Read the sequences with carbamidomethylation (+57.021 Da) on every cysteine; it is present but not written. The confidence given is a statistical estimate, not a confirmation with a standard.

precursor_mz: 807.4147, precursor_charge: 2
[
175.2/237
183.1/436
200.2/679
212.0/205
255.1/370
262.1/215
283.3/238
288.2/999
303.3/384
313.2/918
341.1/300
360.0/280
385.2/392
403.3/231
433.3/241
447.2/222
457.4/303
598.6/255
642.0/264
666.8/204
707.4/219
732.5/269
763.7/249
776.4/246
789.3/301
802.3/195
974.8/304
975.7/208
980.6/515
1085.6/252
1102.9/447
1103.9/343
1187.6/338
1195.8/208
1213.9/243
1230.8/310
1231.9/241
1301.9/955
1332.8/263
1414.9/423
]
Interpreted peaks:
y_1	175.2
b_2-NH3	183.1
b_2	200.2
y_2	288.2
b_3	313.2
y_3	403.3
y_6	732.5
y_8	974.8
y_8 13C	975.7
y_9-NH3	1085.6
y_9	1102.9
y_9 13C	1103.9
y_10	1230.8
y_10 13C	1231.9
y_11	1301.9
y_12	1414.9
Suggested sequence: AQLAQQNQSIEDLR (prob. 0.99)
Modified residues: none
Formula: C66H112N22O25
Precursor error: -1.3 ppm
Share of listed intensity explained: 52%
Bond coverage: 9 of 13
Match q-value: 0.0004
Protein: SLH domain-containing protein (DR_0115, Q9RY36)
Location: 162-175
Observed mass: 1612.815 Da

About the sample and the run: The proteins underwent trypsin digestion. Dissociation method: HCD. MS2 resolution: low (0.5 m/z tolerance).